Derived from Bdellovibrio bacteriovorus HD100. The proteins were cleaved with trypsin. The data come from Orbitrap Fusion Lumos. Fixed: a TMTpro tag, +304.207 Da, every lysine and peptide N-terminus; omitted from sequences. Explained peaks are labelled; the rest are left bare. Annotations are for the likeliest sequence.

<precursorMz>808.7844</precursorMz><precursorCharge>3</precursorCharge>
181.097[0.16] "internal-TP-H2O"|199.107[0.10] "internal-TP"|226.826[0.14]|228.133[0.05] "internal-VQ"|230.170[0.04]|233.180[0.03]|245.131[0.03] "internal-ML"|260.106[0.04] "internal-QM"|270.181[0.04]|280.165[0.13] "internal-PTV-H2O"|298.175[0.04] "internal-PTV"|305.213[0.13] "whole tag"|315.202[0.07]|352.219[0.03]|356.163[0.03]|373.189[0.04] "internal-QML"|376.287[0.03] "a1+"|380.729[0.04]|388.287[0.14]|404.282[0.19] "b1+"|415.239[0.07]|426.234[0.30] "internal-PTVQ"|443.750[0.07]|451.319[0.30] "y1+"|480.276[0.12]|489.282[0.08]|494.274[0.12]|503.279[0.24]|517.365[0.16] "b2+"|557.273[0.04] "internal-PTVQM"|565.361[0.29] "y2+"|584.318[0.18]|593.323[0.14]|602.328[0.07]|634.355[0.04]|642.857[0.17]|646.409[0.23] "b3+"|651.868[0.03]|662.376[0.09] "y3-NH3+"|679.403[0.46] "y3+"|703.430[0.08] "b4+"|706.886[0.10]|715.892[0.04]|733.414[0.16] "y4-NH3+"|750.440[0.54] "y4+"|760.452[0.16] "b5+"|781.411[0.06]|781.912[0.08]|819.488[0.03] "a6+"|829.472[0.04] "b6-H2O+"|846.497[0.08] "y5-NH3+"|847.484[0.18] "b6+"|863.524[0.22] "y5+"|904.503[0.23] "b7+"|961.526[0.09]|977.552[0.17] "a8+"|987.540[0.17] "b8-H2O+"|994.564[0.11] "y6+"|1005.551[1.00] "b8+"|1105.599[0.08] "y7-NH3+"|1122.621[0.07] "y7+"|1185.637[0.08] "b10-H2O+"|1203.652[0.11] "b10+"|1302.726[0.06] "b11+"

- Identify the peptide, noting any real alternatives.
  VLEGGSGTPTVQMLANNK, probability 99%

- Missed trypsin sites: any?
  Zero.

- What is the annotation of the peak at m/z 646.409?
  At m/z 646.409: b3+, corresponding to the first 3 residues (VLE), charge 1+.

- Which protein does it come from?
  Thiamine pyrimidine synthase (nrtA, Q6MLI9), residues 57 to 74.